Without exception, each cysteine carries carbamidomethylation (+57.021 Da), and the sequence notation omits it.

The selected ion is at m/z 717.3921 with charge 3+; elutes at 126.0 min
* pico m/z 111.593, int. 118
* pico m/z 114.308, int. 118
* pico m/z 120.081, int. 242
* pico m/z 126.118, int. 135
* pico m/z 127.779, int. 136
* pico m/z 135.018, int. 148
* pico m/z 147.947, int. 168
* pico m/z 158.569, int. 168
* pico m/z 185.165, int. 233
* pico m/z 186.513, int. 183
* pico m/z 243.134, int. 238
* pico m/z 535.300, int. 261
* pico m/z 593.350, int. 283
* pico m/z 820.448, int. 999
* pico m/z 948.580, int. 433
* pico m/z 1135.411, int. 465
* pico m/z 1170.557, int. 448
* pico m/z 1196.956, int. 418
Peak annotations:
mz,ion
535.300,y5
820.448,y8
243.134,b2
120.081,F immonium
Rank 1: IELFTTDGLQVIGDISTISK
Match confidence: 60%

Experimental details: This sample is of Staphylococcus aureus origin. For digestion, trypsin was used. Instrument | Orbitrap Fusion Lumos.